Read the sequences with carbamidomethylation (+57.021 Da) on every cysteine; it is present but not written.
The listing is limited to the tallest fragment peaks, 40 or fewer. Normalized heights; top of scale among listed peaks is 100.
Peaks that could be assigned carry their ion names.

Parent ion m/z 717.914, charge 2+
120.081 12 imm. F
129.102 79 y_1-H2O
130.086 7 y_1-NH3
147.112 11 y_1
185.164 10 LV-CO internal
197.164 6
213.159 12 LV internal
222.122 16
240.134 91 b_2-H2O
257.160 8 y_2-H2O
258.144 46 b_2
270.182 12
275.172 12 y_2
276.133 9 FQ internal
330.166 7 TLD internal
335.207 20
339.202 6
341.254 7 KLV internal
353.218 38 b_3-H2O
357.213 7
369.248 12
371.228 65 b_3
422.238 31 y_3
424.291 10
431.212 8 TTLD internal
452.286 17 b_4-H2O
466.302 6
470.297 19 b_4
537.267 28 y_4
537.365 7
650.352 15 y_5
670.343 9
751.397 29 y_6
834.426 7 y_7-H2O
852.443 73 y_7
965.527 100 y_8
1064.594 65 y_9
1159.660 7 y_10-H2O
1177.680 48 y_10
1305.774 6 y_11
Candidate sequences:
- EKLVLTTLDFQK	very high
Modified residues: none
Calculated monoisotopic mass: 1433.8130 Da
Share of listed intensity explained: 89%
Residues whose order the peaks leave open: none

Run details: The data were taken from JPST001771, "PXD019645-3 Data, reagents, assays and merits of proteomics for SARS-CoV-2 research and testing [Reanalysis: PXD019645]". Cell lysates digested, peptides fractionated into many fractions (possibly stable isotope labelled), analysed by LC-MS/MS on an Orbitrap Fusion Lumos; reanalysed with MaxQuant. Experimental condition: material: cells. Digestion was done with trypsin. The mass spectrometer was Orbitrap Fusion Lumos.